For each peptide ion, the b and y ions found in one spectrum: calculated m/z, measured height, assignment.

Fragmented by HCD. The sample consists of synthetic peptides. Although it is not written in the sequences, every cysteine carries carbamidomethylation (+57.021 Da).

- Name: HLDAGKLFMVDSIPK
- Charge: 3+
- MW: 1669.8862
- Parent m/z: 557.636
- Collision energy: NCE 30
m/z (Th)	RA [%]	Annotation
147.113	11	y1
244.166	100	y2
251.150	34	b2
311.669	5	b6++
357.250	2	y3
366.177	8	b3
368.211	18	b7++
437.214	7	b4
441.745	11	b8++
444.282	11	y4
468.747	2	y8++
494.236	17	b5
507.265	5	b9++
556.800	7	b10++
559.309	11	y5
614.313	10	b11++
617.847	2	y11++
622.331	25	b6
653.365	5	y12++
657.829	15	b12++
658.377	22	y6
710.879	13	y13++
714.371	4	b13++
735.415	6	b7
767.421	8	y14++
789.417	27	y7
882.483	2	b8
936.486	25	y8
1049.570	7	y9
1314.651	2	b12

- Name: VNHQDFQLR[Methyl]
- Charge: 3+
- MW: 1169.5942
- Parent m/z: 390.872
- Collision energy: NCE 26
m/z (Th)	RA [%]	Annotation
189.135	34	y1
214.119	2	b2
215.642	2	y3++
289.176	4	y4++
297.635	22	b5++
302.219	93	y2
351.178	13	b3
371.169	4	b6++
430.277	100	y3
479.249	30	y7++
536.270	42	y8++
577.346	25	y4
594.263	52	b5
692.373	18	y5
741.331	11	b6
820.431	23	y6

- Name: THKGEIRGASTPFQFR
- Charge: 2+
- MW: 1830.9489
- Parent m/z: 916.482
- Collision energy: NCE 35
m/z (Th)	RA [%]	Annotation
175.119	70	y1
239.114	100	b2
322.187	13	y2
367.209	18	b3
424.230	8	b4
450.246	7	y3
553.273	20	b5
569.802	8	b11++
583.807	6	y10++
618.328	9	b12++
640.349	73	y11++
666.357	9	b6
691.862	10	b13++
694.367	33	y5
733.381	18	y13++
755.892	23	b14++
795.415	9	y6
797.428	20	y14++
822.458	15	b7
829.426	9	b15++
865.958	19	y15++
879.480	5	b8
882.447	10	y7
953.484	9	y8
1010.505	59	y9
1138.596	12	b11
1382.718	10	b13
1510.776	6	b14
1657.844	10	b15

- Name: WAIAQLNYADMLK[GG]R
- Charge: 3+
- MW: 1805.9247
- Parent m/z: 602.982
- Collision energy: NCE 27
m/z (Th)	RA [%]	Annotation
175.119	19	y1
258.124	59	b2
265.674	1	y3++
331.194	2	y4++
371.208	15	b3
388.708	2	y5++
417.257	27	y2
424.226	4	y6++
442.245	6	b4
505.758	6	y7++
530.341	32	y3
562.779	3	y8++
570.303	22	b5
619.322	3	y9++
661.381	32	y4
683.388	13	b6
718.869	8	y11++
775.411	8	y12++
776.408	100	y5
797.430	18	b7
810.930	2	y13++
847.445	54	y6
960.494	8	b8
1010.509	19	y7
1124.552	12	y8
1237.636	5	y9

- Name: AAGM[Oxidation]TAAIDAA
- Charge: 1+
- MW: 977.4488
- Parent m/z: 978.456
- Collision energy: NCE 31
m/z (Th)	RA [%]	Annotation
200.103	22	b3
347.138	51	b4
448.186	71	b5
519.223	77	b6
590.260	100	b7
703.344	26	b8
818.371	31	b9

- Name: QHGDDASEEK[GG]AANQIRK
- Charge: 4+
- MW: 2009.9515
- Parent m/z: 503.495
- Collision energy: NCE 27
m/z (Th)	RA [%]	Annotation
147.113	3	y1
266.125	7	b2
272.682	2	y4++
277.104	6	b5++
303.214	11	y2
312.622	4	b6++
329.703	12	y5++
348.209	4	y8+++
356.138	2	b7++
365.222	11	y6++
391.223	7	y9+++
400.741	32	y7++
416.298	15	y3
434.237	9	y10+++
438.173	3	b4
463.248	41	y11+++
486.927	26	y12+++
521.809	61	y8++
525.269	5	y13+++
544.357	14	y4
553.200	19	b5
563.611	3	y14+++
582.619	13	y15+++
586.331	89	y9++
624.237	38	b6
628.305	12	y16+++
650.852	98	y10++
658.399	15	y5
694.368	100	y11++
711.269	9	b7
729.437	11	y6
729.887	10	y12++
787.400	8	y13++
800.474	12	y7
840.312	5	b8
969.354	4	b9
1042.612	2	y8

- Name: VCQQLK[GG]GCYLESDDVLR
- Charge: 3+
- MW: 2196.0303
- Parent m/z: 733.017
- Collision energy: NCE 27
m/z (Th)	RA [%]	Annotation
175.119	12	y1
260.106	35	b2
288.203	7	y2
387.271	12	y3
388.165	9	b3
473.746	2	y8++
502.298	13	y4
516.224	15	b4
544.752	3	b8++
555.277	3	y9++
617.325	15	y5
626.284	4	b9++
629.308	21	b5
635.293	3	y10++
663.803	2	y11++
682.826	3	b10++
704.357	76	y6
784.872	24	y12++
833.400	100	y7
841.414	14	y13++
871.445	11	b6
905.444	4	y14++
928.467	4	b7
946.484	50	y8
969.473	10	y15++
1049.488	6	y16++
1088.498	8	b8
1109.547	23	y9
1251.561	4	b9
1269.578	6	y10
1326.599	28	y11
1568.737	3	y12

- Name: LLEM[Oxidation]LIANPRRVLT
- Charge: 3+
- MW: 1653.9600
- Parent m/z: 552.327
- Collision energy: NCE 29
m/z (Th)	RA [%]	Annotation
227.175	33	b2
356.218	5	b3
371.240	2	y6++
428.262	5	y7++
463.780	24	y8++
503.253	3	b4
520.322	26	y9++
576.864	34	y10++
650.382	34	y11++
714.903	100	y12++
771.445	23	y13++

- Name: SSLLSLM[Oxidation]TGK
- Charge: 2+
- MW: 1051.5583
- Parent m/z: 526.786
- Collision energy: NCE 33
m/z (Th)	RA [%]	Annotation
147.113	3	y1
175.071	18	b2
204.134	5	y2
288.155	25	b3
305.182	15	y3
383.212	3	y7++
401.239	4	b4
439.754	2	y8++
452.217	13	y4
565.301	18	y5
652.333	100	y6
748.391	3	b7
765.417	60	y7
878.502	14	y8

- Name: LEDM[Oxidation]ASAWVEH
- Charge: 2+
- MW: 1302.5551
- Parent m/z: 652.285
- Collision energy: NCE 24
m/z (Th)	RA [%]	Annotation
156.077	68	y1
243.134	89	b2
285.119	47	y2
358.161	42	b3
384.188	47	y3
473.708	11	y8++
505.196	26	b4
531.221	63	y9++
570.267	63	y4
576.233	21	b5
595.743	16	y10++
641.304	37	y5
728.336	84	y6
734.303	11	b7
799.373	68	y7
920.382	11	b8
946.409	11	y8
1019.450	11	b9
1061.436	100	y9
1190.478	16	y10

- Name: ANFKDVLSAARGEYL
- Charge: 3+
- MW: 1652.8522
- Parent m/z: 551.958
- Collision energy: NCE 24
m/z (Th)	RA [%]	Annotation
132.102	49	y1
186.087	10	b2
295.165	26	y2
333.156	4	b3
338.177	2	b6++
354.687	1	y6++
390.206	4	y7++
394.719	4	b7++
433.722	11	y8++
438.235	4	b8++
490.264	3	y9++
576.278	6	b5
587.322	12	b11++
615.833	3	b12++
637.330	6	y5
661.359	2	y12++
675.346	53	b6
680.354	86	b13++
708.367	26	y6
734.893	10	y13++
761.886	100	b14++
779.405	24	y7
788.430	19	b7
791.915	3	y14++
866.437	60	y8
875.462	5	b8
946.499	2	b9
979.521	1	y9

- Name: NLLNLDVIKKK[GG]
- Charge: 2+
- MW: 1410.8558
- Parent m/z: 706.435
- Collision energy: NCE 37
m/z (Th)	RA [%]	Annotation
228.134	100	b2
261.156	20	y1
341.218	44	b3
389.251	46	y2
422.766	3	y6++
455.261	9	b4
479.308	5	y7++
517.346	51	y3
536.330	7	y8++
568.345	5	b5
592.872	13	y9++
630.430	28	y4
683.372	3	b6
729.498	19	y5
844.525	43	y6
957.609	26	y7
1071.652	50	y8
1184.736	27	y9

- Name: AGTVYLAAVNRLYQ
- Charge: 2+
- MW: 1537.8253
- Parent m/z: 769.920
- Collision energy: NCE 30
m/z (Th)	RA [%]	Annotation
147.076	23	y1
230.114	22	b3
310.140	24	y2
329.182	15	b4
492.245	10	b5
558.812	4	b11++
579.325	6	y4
605.329	6	b6
676.366	6	b7
693.368	31	y5
747.404	3	b8
792.436	37	y6
863.473	65	y7
934.510	100	y8
1047.595	55	y9
1116.616	8	b11
1210.658	50	y10
1229.700	12	b12
1309.726	3	y11
1392.763	7	b13